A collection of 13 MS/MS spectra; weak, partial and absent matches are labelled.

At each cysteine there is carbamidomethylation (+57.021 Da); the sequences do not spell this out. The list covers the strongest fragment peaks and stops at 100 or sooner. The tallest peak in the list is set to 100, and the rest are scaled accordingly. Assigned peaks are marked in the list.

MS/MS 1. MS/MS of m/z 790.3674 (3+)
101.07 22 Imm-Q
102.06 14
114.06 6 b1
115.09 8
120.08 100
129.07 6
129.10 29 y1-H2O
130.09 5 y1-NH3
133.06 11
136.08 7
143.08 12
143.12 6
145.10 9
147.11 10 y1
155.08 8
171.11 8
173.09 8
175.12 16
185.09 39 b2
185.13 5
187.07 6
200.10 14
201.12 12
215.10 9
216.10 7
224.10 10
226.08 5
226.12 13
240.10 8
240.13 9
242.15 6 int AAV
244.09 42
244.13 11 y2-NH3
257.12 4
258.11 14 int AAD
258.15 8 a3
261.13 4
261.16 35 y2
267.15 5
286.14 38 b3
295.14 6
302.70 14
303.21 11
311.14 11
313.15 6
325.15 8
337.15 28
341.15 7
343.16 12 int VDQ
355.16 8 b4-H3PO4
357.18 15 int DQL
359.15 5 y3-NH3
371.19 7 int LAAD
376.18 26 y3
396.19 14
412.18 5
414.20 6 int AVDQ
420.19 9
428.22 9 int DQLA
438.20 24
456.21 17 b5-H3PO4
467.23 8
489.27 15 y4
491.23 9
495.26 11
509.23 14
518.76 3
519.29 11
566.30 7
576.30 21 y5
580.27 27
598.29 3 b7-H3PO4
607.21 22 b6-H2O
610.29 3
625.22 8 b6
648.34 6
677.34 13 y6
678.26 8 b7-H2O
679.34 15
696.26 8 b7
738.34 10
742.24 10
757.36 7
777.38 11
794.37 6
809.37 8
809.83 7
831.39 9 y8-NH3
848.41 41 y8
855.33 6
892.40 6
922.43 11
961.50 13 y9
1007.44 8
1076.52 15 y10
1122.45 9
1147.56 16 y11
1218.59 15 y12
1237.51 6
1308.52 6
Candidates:
- (+42.01)-AATS(+79.97)TAAVDQLAADLGNTSLDNK: 80%
- (+42.01)-AATST(+79.97)AAVDQLAADLGNTSLDNK: 15%

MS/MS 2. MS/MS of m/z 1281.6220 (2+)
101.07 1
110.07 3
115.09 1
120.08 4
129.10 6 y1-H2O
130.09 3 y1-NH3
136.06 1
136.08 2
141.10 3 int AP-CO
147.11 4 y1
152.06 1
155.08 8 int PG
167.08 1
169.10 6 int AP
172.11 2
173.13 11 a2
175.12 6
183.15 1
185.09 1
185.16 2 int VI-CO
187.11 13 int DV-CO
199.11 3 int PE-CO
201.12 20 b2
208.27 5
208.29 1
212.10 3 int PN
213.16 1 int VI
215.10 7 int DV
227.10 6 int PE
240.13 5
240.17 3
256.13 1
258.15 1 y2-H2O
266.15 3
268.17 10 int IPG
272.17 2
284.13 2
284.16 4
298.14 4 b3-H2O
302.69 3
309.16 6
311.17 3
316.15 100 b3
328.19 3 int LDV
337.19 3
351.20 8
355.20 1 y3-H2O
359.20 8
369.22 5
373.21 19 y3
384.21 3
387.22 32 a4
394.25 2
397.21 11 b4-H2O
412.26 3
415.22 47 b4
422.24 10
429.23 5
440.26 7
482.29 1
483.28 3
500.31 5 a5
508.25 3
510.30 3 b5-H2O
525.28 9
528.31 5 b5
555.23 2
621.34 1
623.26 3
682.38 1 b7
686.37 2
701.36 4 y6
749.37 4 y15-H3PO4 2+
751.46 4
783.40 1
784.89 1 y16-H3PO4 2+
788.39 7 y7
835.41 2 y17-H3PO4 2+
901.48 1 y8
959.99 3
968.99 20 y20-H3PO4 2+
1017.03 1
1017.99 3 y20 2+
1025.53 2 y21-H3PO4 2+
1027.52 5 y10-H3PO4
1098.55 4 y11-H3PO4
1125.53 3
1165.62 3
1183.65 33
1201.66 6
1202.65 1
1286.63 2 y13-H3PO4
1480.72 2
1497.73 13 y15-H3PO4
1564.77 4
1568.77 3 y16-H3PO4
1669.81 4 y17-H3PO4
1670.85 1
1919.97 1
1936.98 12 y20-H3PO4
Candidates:
- SLDVIPGLTAPNSTAGS(+79.97)ISGRDPEK: 95%
Modified residues: phosphorylation on S17 | Molecular formula: C105H177N30O42P

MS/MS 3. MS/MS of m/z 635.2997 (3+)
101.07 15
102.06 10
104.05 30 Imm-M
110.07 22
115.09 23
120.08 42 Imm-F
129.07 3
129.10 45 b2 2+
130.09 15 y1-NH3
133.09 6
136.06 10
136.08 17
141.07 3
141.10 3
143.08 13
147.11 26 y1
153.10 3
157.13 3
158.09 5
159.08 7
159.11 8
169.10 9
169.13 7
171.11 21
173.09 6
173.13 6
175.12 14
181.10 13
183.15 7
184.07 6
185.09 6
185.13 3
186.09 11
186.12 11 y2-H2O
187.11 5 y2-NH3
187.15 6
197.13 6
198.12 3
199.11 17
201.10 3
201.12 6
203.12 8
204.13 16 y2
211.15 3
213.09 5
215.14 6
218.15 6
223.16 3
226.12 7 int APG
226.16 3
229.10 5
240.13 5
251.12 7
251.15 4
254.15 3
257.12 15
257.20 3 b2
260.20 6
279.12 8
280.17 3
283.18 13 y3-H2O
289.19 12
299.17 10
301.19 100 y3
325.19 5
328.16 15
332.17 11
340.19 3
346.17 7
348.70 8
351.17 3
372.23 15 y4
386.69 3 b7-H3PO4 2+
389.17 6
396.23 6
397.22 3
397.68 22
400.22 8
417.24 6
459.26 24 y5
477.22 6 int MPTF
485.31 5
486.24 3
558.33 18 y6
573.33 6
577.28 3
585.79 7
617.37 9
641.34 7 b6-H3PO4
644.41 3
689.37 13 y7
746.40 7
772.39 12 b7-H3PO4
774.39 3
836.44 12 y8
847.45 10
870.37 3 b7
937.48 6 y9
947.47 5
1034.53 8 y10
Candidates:
- KKSS(+79.97)PMMPTFMVSAPGK: 70%
- KKS(+79.97)SPMMPTFMVSAPGK: 25%

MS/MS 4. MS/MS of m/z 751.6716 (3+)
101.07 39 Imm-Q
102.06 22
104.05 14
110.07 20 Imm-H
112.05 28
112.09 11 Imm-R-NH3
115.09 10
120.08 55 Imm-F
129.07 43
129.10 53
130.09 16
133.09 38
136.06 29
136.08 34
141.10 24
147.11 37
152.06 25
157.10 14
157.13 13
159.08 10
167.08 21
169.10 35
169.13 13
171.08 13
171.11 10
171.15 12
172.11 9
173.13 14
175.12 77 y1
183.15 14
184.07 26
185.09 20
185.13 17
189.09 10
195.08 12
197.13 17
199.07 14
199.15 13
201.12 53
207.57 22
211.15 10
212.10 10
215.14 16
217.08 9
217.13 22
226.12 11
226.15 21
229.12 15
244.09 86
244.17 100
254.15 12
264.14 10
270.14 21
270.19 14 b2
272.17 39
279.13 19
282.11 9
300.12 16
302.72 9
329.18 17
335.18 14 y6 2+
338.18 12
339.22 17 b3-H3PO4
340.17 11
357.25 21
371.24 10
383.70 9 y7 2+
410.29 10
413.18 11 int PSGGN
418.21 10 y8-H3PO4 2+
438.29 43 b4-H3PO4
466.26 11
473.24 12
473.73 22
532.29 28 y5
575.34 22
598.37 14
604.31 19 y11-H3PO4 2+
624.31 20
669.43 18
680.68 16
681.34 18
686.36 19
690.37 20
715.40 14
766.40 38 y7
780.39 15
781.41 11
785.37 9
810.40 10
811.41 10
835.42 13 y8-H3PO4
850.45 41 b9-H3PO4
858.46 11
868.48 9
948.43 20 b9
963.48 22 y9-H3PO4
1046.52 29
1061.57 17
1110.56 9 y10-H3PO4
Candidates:
- RLS(+79.97)VPSGGNPFQS(+79.97)PHGSNVR: 98%
Modified residues: phosphorylation on S3 and phosphorylation on S13 | Molecular formula: C89H143N31O34P2

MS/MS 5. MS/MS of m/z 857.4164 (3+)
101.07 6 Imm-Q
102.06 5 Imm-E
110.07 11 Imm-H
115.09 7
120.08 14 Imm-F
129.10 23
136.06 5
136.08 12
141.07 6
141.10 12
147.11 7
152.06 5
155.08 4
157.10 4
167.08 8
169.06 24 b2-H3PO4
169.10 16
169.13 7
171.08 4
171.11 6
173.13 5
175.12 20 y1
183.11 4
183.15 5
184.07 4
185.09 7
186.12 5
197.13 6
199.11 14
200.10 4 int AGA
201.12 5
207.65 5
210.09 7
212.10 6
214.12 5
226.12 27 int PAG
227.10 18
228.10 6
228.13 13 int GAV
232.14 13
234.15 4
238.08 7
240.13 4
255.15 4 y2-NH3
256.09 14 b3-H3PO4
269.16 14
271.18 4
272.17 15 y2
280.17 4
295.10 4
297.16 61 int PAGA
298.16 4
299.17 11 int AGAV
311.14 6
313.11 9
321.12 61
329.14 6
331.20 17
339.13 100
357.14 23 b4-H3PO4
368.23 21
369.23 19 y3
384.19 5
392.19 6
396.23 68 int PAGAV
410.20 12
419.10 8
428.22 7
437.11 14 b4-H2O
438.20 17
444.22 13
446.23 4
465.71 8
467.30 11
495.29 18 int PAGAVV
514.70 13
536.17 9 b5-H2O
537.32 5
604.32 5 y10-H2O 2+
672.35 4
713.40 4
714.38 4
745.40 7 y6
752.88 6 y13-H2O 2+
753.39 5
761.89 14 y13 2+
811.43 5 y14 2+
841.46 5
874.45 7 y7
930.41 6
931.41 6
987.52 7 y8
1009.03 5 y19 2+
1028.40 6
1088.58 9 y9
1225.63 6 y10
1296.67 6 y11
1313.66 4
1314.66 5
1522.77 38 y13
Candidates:
- (+42.01)-S(+79.97)GSTVPAGAVVPEAHTIETFQPPR: 60%
- (+42.01)-SGS(+79.97)TVPAGAVVPEAHTIETFQPPR: 30%
- (+42.01)-SGST(+79.97)VPAGAVVPEAHTIETFQPPR: 5%

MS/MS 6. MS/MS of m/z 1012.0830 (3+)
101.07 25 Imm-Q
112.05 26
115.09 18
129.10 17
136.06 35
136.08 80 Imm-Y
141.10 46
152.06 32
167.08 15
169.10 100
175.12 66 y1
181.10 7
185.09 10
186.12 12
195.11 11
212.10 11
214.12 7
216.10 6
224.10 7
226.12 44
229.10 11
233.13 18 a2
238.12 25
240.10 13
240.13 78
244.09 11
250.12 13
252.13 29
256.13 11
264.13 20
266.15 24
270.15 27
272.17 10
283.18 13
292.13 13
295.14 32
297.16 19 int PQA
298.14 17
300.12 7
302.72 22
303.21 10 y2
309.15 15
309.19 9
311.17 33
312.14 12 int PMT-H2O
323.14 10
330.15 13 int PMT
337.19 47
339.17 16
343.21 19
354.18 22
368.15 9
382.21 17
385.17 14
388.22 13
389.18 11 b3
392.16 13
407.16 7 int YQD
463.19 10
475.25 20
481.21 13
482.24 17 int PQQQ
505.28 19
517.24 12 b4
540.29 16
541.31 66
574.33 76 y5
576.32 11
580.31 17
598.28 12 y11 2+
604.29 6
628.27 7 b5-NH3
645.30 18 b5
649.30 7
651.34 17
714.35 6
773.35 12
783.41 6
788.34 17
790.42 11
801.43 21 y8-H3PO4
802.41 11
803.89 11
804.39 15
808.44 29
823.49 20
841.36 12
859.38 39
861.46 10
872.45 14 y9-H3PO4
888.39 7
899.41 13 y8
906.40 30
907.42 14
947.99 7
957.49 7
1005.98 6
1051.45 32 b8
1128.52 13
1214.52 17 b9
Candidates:
- YPQQQYQDYPMTES(+79.97)PQAGTS(+79.97)PSSKR: 75%
- YPQQQYQDYPMTES(+79.97)PQAGT(+79.97)SPSSKR: 10%
- YPQQQYQDYPMT(+79.97)ESPQAGTS(+79.97)PSSKR: 5%
- anything else: 10%

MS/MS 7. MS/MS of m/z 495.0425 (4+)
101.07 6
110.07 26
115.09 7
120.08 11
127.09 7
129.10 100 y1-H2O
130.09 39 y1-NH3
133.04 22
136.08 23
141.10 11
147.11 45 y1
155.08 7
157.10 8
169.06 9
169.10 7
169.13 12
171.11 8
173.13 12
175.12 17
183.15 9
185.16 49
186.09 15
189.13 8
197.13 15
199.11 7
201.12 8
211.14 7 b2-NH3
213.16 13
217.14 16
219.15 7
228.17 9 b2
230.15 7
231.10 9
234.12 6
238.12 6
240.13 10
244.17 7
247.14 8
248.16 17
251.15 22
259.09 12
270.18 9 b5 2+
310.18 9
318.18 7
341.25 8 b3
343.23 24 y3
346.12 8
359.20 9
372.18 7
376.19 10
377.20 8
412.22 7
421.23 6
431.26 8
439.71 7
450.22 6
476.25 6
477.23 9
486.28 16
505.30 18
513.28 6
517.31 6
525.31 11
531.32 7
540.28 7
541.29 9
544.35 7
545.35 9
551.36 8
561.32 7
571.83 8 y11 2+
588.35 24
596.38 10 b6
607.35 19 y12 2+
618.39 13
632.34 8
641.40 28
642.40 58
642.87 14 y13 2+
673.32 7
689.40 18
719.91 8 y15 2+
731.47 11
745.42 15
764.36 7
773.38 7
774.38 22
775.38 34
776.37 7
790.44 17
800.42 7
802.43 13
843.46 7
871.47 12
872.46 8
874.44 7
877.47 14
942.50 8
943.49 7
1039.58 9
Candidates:
- VKIPTGPAATSRPVSTAPVK: 90%
Modified residues: none | Molecular formula: C88H153N25O26

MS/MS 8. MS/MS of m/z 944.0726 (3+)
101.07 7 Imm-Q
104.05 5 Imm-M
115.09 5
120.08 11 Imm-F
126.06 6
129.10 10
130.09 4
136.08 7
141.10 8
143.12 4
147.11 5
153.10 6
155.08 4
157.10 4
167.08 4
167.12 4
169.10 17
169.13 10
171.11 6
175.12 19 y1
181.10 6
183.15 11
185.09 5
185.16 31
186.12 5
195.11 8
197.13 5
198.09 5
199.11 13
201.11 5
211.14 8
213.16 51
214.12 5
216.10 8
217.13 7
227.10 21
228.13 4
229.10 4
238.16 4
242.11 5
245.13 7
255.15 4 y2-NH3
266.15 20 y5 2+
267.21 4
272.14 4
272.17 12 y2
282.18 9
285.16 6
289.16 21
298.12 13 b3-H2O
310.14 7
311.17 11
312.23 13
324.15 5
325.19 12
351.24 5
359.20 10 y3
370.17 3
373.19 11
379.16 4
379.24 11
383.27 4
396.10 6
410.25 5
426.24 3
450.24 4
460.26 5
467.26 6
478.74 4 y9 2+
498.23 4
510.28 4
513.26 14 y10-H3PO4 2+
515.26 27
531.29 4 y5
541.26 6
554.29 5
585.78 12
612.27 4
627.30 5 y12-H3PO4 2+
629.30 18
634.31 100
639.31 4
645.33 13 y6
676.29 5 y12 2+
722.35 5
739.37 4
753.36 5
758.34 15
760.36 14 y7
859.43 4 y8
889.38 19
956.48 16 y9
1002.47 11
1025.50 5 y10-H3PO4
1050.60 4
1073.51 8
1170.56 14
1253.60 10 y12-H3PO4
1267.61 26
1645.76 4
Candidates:
- MSPLNTDSSPFQSSPMS(+79.97)PVDNATSPR: 90%
Modified residues: phosphorylation on S17 | Molecular formula: C114H181N32O46PS2

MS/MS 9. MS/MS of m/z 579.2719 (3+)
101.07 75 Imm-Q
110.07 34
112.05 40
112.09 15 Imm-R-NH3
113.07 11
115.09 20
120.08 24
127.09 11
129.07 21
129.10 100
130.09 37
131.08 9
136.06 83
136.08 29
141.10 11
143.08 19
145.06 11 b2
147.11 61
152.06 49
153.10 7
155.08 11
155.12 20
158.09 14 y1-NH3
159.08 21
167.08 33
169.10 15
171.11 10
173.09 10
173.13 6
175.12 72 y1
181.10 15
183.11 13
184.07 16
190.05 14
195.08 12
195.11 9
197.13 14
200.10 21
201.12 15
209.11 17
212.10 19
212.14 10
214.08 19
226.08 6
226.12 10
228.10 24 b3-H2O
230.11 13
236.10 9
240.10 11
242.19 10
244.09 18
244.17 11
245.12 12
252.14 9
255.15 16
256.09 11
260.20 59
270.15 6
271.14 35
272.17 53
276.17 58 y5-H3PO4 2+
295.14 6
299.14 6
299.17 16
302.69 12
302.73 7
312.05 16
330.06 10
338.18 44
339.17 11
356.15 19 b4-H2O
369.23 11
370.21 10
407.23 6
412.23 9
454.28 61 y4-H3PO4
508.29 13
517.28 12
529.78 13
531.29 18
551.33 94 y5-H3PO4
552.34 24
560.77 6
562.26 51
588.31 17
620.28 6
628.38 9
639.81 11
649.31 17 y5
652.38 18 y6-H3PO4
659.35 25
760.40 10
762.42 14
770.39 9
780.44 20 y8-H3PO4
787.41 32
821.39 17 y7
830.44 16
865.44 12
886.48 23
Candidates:
- SGTQIDQQGATPPLS(+79.97)R: 90%
Modified residues: phosphorylation on S15 | Molecular formula: C68H115N22O29P

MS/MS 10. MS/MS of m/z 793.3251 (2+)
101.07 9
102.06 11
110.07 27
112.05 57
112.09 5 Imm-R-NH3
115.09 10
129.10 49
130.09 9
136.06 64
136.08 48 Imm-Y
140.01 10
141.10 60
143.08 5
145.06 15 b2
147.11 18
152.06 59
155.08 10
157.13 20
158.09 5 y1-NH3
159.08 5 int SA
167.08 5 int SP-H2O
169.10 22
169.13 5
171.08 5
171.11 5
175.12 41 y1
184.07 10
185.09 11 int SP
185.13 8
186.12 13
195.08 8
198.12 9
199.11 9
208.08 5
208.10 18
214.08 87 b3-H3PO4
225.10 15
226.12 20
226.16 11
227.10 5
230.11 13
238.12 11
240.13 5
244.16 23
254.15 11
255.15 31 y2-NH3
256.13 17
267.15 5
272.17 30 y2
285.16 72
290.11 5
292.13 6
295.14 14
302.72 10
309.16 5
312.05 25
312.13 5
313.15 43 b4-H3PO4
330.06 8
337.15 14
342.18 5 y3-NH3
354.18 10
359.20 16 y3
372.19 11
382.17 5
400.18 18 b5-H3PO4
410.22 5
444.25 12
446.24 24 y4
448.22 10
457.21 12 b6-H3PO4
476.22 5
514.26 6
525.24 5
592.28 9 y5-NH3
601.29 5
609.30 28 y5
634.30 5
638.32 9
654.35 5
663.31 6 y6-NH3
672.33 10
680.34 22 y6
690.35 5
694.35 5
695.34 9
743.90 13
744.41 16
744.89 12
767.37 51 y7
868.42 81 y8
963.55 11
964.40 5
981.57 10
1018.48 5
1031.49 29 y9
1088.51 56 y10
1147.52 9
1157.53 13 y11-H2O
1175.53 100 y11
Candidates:
- SGS(+79.97)VSGYTSAYSSPR: 90%
Modified residues: phosphorylation on S3 | Molecular formula: C63H97N18O28P

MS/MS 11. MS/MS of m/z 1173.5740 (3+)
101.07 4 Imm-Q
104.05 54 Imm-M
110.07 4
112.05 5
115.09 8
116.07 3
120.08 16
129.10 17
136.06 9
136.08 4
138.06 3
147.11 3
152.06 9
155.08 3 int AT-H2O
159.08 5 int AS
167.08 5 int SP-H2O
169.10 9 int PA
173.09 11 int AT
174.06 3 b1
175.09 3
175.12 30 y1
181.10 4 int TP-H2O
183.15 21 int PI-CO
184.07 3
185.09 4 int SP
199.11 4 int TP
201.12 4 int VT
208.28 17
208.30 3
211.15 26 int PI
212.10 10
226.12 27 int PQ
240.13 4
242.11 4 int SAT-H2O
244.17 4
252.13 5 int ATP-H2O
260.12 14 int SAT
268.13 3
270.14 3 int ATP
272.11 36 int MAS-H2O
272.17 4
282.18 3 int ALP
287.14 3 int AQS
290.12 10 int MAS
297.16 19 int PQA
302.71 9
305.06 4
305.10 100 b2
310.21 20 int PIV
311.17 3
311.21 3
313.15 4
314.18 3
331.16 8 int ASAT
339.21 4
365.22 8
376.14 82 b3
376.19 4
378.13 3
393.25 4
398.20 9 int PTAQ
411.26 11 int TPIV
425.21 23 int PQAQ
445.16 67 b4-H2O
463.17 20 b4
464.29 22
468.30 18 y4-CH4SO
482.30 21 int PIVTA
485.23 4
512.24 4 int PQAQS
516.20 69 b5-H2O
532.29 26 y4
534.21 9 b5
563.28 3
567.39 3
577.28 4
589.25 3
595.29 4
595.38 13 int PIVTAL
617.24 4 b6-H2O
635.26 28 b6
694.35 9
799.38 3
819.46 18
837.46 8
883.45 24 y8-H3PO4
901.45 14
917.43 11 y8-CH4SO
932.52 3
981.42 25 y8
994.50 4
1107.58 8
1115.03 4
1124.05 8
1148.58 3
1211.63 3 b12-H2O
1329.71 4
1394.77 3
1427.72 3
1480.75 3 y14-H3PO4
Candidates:
- (+42.01)-MMASATPIVTALPQAQSTVSPTAQLPANS(+79.97)PIM(+15.99)R: 75%
- (+42.01)-MMASATPIVTALPQAQSTVS(+79.97)PTAQLPANSPIM(+15.99)R: 10%
- anything else: 15%

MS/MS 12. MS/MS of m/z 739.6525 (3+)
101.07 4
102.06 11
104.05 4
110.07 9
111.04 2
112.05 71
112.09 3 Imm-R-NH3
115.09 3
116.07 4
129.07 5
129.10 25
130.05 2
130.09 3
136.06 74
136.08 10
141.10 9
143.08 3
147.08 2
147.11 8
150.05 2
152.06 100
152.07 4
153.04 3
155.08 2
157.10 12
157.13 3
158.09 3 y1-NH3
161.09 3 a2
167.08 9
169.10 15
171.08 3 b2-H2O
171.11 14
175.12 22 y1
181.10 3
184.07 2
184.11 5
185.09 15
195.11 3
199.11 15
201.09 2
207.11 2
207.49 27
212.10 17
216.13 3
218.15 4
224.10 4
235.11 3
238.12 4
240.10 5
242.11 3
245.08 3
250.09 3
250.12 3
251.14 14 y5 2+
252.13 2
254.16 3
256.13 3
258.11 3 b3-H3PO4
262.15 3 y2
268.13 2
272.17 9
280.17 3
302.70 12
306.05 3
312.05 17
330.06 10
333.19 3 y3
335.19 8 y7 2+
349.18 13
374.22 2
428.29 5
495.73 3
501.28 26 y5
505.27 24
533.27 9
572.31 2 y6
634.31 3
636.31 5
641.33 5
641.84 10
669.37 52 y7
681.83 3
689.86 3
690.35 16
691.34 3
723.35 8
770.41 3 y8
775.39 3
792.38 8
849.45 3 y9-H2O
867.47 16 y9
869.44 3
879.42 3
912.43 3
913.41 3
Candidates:
- TSS(+79.97)PLSKTDS(+79.97)DAPTPAPAASR: 25%
- TS(+79.97)SPLSKTDS(+79.97)DAPTPAPAASR: 15%
- TSS(+79.97)PLS(+79.97)KTDSDAPTPAPAASR: 10%
- TSS(+79.97)PLSKT(+79.97)DSDAPTPAPAASR: 10%
- anything else: 40%

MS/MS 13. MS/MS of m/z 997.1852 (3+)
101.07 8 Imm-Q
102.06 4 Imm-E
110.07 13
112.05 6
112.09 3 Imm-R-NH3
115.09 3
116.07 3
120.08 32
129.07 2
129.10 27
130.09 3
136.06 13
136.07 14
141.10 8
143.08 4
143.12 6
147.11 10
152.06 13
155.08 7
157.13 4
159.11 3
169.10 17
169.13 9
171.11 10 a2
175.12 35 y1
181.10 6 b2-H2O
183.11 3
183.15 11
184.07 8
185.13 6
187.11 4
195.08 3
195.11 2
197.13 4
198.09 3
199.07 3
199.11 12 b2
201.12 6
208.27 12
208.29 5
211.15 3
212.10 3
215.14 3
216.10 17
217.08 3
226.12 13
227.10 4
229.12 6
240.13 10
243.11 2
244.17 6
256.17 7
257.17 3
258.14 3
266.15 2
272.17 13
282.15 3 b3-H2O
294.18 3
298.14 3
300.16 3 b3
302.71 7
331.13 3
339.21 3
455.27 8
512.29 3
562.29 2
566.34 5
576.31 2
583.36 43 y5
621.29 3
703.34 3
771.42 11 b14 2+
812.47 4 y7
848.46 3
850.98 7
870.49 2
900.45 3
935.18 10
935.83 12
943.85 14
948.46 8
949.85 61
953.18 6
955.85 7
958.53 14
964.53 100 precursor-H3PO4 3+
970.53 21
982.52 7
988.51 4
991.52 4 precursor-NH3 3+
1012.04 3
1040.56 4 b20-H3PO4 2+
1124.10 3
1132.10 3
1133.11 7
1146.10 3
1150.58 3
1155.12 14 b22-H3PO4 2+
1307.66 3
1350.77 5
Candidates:
- TPTISLTRPTETSRPVTATS(+79.97)QTPPLTR: 50%
- TPTISLTRPTETSRPVTAT(+79.97)SQTPPLTR: 25%
- TPTISLTRPTETSRPVT(+79.97)ATSQTPPLTR: 10%
- anything else: 15%

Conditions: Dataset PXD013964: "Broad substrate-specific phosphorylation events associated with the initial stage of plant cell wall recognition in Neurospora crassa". In terms of species, the sample is from Neurospora crassa. Proteins were proteolysed with trypsin. For these measurements the instrument was Q Exactive.